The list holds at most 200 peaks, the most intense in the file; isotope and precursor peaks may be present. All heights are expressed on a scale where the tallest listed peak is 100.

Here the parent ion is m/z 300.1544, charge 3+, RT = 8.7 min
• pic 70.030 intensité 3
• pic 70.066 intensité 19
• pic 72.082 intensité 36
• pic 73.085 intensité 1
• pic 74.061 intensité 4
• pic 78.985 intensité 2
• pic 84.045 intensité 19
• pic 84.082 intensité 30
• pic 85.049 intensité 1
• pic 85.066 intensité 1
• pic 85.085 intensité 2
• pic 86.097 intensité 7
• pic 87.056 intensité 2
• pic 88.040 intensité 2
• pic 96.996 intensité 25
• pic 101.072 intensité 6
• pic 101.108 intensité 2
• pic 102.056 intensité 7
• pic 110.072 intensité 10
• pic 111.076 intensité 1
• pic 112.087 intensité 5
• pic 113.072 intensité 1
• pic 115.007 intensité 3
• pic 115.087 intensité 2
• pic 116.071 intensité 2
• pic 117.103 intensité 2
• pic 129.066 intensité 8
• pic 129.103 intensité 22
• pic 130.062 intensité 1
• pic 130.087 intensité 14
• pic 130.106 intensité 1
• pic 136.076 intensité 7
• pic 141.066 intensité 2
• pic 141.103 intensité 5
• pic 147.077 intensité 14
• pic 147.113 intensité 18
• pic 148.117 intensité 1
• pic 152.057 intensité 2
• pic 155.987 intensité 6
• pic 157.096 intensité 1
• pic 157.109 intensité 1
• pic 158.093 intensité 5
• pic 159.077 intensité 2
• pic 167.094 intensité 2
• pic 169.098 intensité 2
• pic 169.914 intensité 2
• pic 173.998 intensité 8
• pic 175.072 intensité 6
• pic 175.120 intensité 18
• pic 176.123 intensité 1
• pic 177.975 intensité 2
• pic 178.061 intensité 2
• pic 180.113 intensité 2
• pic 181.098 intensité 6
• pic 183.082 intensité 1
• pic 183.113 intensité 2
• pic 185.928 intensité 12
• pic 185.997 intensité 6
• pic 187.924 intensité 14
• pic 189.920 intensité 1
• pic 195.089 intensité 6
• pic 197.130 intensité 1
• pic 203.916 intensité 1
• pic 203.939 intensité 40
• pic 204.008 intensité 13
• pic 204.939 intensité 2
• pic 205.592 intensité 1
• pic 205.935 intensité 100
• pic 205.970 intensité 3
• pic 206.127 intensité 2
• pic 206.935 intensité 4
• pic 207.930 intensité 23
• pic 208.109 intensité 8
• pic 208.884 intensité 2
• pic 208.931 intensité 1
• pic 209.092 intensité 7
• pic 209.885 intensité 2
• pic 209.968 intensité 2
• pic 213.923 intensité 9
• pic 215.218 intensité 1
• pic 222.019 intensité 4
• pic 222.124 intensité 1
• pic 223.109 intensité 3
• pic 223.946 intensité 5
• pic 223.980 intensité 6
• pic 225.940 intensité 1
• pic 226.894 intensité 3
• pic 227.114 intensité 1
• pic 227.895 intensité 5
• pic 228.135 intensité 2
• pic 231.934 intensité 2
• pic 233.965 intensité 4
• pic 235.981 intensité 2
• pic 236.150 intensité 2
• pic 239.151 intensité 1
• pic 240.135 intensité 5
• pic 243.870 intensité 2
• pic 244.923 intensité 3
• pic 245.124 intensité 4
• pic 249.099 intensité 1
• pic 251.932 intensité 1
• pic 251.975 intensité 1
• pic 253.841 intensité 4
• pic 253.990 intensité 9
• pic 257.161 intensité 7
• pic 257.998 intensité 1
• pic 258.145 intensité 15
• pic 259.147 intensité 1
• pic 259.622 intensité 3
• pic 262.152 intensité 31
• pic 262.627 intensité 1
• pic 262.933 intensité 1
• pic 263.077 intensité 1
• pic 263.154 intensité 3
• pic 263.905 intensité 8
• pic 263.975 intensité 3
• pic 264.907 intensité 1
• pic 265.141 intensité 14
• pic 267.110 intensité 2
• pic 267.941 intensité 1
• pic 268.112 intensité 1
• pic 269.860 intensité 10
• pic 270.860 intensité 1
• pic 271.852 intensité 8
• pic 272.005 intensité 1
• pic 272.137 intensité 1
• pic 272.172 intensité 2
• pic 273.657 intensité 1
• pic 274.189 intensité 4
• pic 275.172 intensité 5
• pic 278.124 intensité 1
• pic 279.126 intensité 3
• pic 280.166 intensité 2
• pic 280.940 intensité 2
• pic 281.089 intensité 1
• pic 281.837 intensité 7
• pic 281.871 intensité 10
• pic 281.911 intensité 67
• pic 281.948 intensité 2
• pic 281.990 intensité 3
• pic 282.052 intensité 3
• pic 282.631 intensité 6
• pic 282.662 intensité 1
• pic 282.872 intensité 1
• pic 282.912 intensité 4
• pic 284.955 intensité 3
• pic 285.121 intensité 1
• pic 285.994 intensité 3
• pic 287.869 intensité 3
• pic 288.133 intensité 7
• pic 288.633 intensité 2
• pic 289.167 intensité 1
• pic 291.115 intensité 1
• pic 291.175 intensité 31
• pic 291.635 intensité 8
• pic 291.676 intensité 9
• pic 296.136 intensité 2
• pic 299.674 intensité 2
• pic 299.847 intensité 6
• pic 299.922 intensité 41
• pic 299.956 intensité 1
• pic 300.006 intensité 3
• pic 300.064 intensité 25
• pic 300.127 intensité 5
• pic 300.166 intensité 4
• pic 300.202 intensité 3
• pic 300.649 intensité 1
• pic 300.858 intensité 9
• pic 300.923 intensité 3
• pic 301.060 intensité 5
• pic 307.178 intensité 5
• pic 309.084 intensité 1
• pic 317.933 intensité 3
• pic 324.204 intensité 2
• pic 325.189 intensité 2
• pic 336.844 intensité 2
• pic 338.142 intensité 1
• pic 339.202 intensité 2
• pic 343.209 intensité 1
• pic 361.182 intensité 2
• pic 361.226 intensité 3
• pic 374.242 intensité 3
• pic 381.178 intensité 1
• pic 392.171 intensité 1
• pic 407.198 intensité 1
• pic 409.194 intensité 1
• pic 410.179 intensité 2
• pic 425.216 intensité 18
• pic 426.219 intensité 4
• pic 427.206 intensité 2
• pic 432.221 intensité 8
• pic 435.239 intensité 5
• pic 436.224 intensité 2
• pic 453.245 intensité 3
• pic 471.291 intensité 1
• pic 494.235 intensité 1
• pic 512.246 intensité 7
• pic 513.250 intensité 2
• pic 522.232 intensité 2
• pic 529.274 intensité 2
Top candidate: GHTNQVSR (0.80); or other (0.20)
Neutral mass: 897.441 Da
Peaks accounted for: 72.082 Imm-V, 73.085 Imm-V 13C, 74.061 Imm-T, 84.045 Imm-Q-NH3, 85.049 Imm-Q-NH3 13C, 87.056 Imm-N, 101.072 Imm-Q, 110.072 Imm-H, 111.076 Imm-H 13C, 112.087 Imm-R-NH3, 157.109 y1-H2O, 158.093 y1-NH3, 167.094 a2, 175.120 y1, 176.123 y1 13C, 195.089 b2, 205.592 b4++, 245.124 y2-NH3, 262.152 y2, 278.124 b3-H2O, 296.136 b3, 343.209 y3-H2O, 361.226 y3, 392.171 b4-H2O, 410.179 b4

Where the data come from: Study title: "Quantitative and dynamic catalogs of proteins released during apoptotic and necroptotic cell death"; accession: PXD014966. Sample source (organism): Homo sapiens. Recorded for this sample: time: 7 h; method: label-free. Protein cleavage by trypsin. Ions fragmented via HCD.